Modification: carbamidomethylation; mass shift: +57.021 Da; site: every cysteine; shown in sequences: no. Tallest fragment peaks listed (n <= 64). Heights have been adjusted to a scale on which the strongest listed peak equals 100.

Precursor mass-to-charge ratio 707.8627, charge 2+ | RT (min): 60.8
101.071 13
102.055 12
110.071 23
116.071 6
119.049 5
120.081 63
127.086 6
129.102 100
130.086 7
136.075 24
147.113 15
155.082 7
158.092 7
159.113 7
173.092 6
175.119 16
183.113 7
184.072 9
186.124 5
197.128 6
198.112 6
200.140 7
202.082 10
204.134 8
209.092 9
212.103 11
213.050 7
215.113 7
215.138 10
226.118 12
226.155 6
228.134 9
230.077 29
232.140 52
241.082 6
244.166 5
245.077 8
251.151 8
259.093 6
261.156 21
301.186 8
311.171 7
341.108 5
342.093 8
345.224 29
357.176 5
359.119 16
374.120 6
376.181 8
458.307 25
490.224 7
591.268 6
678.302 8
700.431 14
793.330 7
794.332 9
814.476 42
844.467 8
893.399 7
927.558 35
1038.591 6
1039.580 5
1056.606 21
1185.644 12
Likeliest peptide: NDEELNK[Glutaryl]LLGR (0.90)
Modified residues: glutarylation on K7; Formula: C59H99N17O23; Calculated monoisotopic mass: 1413.7100 Da; Precursor mass error: +0.6 ppm; Share of listed intensity explained: 42%; Bond coverage: 9 of 10; Order taken from the database: N1-D2
Peak identities: 102.055 (immonium E) | 158.092 (y(1)-NH3) | 175.119 (y(1)) | 202.082 (a(2)) | 213.050 (b(2)-NH3) | 215.113 (y(2)-NH3) | 230.077 (b(2)) | 232.140 (y(2)) | 341.108 (b(3)-H2O) | 342.093 (b(3)-NH3) | 345.224 (y(3)) | 357.176 (int(ELN)) | 359.119 (b(3)) | 374.120 (int(DEE)) | 458.307 (y(4)) | 700.431 (y(5)) | 814.476 (y(6)) | 927.558 (y(7)) | 1038.591 (y(8)-H2O) | 1039.580 (y(8)-NH3) | 1056.606 (y(8)) | 1185.644 (y(9))

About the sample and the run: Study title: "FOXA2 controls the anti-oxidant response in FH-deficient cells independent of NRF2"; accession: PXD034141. Sample from Mus musculus. Sample conditions: strain: Fh1-/- clone 1 cell line; material: cells; genotype: Fh1 knockout; time: 48 hours culture; extract: RIME immunoprecipitation, on-bead tryptic digest. Proteolysis: trypsin. MS2 spectra: HCD, acquired on Q Exactive HF.